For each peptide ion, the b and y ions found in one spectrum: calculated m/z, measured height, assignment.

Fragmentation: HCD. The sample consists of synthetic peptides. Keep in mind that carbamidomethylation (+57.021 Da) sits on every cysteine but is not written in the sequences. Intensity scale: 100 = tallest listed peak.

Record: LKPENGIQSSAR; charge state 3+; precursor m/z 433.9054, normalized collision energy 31
- 175.119;28.0 y1
- 242.186;10.6 b2
- 246.156;10.3 y2
- 333.188;18.3 y3
- 420.220;76.7 y4
- 529.765;9.7 y10^2
- 548.279;100.0 y5
- 639.346;24.3 b6

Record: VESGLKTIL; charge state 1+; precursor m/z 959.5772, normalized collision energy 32
- 229.118;15.7 b2
- 316.150;6.6 b3
- 373.172;26.7 b4
- 474.329;40.5 y4
- 486.256;44.0 b5
- 587.413;5.4 y5
- 614.351;24.7 b6
- 644.434;3.1 y6
- 715.398;100.0 b7
- 731.466;16.4 y7
- 828.483;42.3 b8

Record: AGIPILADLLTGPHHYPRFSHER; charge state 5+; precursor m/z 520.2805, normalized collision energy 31
- 175.119;22.4 y1
- 242.150;10.4 b3
- 339.203;23.2 b4
- 452.287;60.7 b5
- 455.890;7.8 y10^3
- 464.741;5.5 y7^2
- 507.248;31.9 y12^3
- 540.931;100.0 y13^3
- 546.273;15.8 y8^2
- 565.371;28.4 b6
- 578.625;99.6 y14^3
- 614.802;23.0 y9^2
- 616.320;43.8 y15^3
- 654.662;58.0 y16^3
- 678.342;55.9 y17^3
- 716.036;11.0 y18^3
- 731.858;24.2 y11^2
- 751.435;17.3 b8
- 760.369;52.9 y12^2
- 810.893;65.0 y13^2
- 867.435;21.0 y14^2

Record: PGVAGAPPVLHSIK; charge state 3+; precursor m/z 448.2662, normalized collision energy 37
- 147.113;37.6 y1
- 155.081;82.7 b2
- 242.648;3.2 y4^2
- 254.150;53.2 b3
- 260.197;10.4 y2
- 325.187;22.1 b4
- 347.229;27.3 y3
- 382.208;36.5 b5
- 397.250;20.9 y7^2
- 445.777;43.1 y8^2
- 453.246;100.0 b6
- 484.288;41.8 y4
- 550.298;14.3 b7
- 597.372;38.1 y5
- 696.440;21.6 y6
- 793.493;73.2 y7
- 890.546;27.5 y8

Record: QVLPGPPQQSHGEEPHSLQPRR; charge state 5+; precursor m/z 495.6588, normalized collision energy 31
- 175.119;6.1 y1
- 228.134;2.9 b2
- 330.858;11.9 y8^3
- 378.727;6.5 y6^2
- 438.271;17.2 b4
- 447.257;4.2 y7^2
- 481.580;12.0 y12^3
- 495.783;100.0 y8^2
- 510.590;8.5 y13^3
- 553.277;3.5 y14^3
- 560.305;2.7 y9^2
- 592.345;10.4 b6
- 628.314;19.4 y16^3
- 653.337;15.5 y11^2
- 678.339;2.7 b13^2
- 679.672;23.5 y18^3
- 721.866;2.5 y12^2
- 765.382;6.1 y13^2
- 829.411;5.6 y14^2
- 893.506;6.9 y7

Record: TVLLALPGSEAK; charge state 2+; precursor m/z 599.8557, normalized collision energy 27
- 147.113;33.4 y1
- 201.123;100.0 b2
- 314.207;60.3 b3
- 427.292;13.5 b4
- 498.329;14.5 b5
- 588.299;80.9 y6
- 701.383;41.4 y7
- 772.420;77.1 y8
- 885.504;45.2 y9
- 998.588;44.3 y10

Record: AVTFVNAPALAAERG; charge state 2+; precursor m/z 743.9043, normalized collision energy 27
- 171.113;13.2 b2
- 232.140;2.7 y2
- 272.160;22.9 b3
- 361.183;6.6 y3
- 392.719;3.6 y8^2
- 419.229;24.9 b4
- 428.238;1.3 y9^2
- 432.220;10.4 y4
- 485.259;0.8 y10^2
- 503.257;10.6 y5
- 518.297;10.3 b5
- 534.793;2.3 y11^2
- 608.328;2.1 y12^2
- 616.341;3.9 y6
- 632.340;3.6 b6
- 658.852;3.9 y13^2
- 687.378;3.9 y7
- 703.377;12.7 b7
- 708.386;0.3 y14^2
- 784.431;100.0 y8
- 855.468;27.7 y9
- 871.467;0.3 b9
- 969.511;79.7 y10
- 984.551;0.6 b10
- 1055.588;0.3 b11
- 1068.580;27.8 y11
- 1215.648;8.9 y12
- 1316.696;5.7 y13

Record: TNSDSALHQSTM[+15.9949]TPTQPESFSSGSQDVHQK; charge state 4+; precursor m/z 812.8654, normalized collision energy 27
- 147.113;7.4 y1
- 216.098;63.6 b2
- 275.171;10.7 y2
- 303.130;7.0 b3
- 412.230;14.6 y3
- 418.157;11.2 b4
- 449.723;13.0 y8^2
- 493.239;9.9 y9^2
- 511.299;11.5 y4
- 536.755;12.9 y10^2
- 620.290;37.0 y17^3
- 653.973;7.3 y18^3
- 766.852;100.0 y14^2
- 808.364;31.4 y22^3
- 826.369;8.3 b8
- 881.406;12.0 y16^2
- 898.438;25.7 y8
- 915.424;8.0 y25^3
- 929.932;96.2 y17^2
- 944.435;15.4 y26^3
- 980.456;31.7 y18^2
- 982.777;12.6 y27^3
- 985.470;23.9 y9
- 1011.788;62.9 y28^3
- 1015.442;8.0 b19^2
- 1041.460;10.0 b10
- 1072.502;33.2 y10
- 1104.497;13.4 y20^2
- 1142.507;14.0 b11
- 1306.602;8.9 y12
- 1390.590;12.7 b13
- 1532.698;27.9 y14

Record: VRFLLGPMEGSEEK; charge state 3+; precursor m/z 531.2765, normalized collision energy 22
- 147.113;2.3 y1
- 256.177;1.5 b2
- 258.668;1.3 b4^2
- 276.155;5.3 y2
- 315.210;2.5 b5^2
- 339.651;1.9 y6^2
- 343.721;8.3 b6^2
- 392.247;35.3 b7^2
- 403.245;1.1 b3
- 453.697;92.6 y8^2
- 457.768;7.7 b8^2
- 482.208;51.9 y9^2
- 492.230;5.7 y4
- 516.329;21.9 b4
- 522.289;12.8 b9^2
- 538.750;5.0 y10^2
- 549.251;54.6 y5
- 550.800;2.0 b10^2
- 629.413;51.5 b5
- 658.837;1.2 b12^2
- 678.294;57.2 y6
- 686.435;100.0 b6
- 723.358;0.7 b13^2
- 746.877;0.5 y13^2
- 809.335;28.3 y7
- 906.387;13.0 y8
- 914.528;10.2 b8
- 963.409;15.6 y9
- 1076.493;0.5 y10

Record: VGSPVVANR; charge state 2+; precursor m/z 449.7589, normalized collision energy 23
- 157.097;10.9 b2
- 175.119;0.7 y1
- 244.129;15.7 b3
- 279.672;1.0 y5^2
- 289.162;1.9 y2
- 328.198;100.0 y6^2
- 341.182;1.8 b4
- 360.199;10.2 y3
- 371.714;38.0 y7^2
- 400.225;1.2 y8^2
- 440.250;2.5 b5
- 459.267;14.3 y4
- 539.319;1.3 b6
- 558.336;5.3 y5
- 610.356;0.2 b7
- 655.389;17.7 y6
- 724.399;0.2 b8
- 742.421;3.5 y7
- 799.442;9.1 y8

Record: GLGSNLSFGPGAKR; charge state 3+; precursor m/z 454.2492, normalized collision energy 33
- 171.113;60.0 b2
- 175.119;57.4 y1
- 228.134;23.7 b3
- 264.666;16.1 y5^2
- 293.177;22.2 y6^2
- 315.166;13.1 b4
- 366.711;16.3 y7^2
- 410.227;46.7 y8^2
- 431.272;7.5 y4
- 466.769;28.3 y9^2
- 523.791;20.8 y10^2
- 528.325;39.3 y5
- 542.293;9.1 b6
- 585.347;89.9 y6
- 595.817;59.6 y12^2
- 732.415;55.8 y7
- 819.447;100.0 y8
- 932.531;13.0 y9

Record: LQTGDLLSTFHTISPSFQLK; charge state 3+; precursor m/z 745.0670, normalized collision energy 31
- 147.113;20.6 y1
- 242.150;84.6 b2
- 260.197;13.2 y2
- 268.166;5.2 y4^2
- 343.198;5.6 b3
- 535.324;5.6 y4
- 579.319;8.0 y10^2
- 628.330;5.7 b6
- 703.377;5.2 y12^2
- 719.409;37.2 y6
- 746.893;27.5 y13^2
- 806.441;29.6 y7
- 859.977;17.8 y15^2
- 917.491;9.2 y16^2
- 919.525;17.1 y8
- 946.002;26.9 y17^2
- 987.502;13.1 b18^2
- 996.525;100.0 y18^2
- 1020.572;19.8 y9
- 1157.631;17.7 y10
- 1304.700;7.6 y11
- 1405.747;5.6 y12
- 1492.779;7.3 y13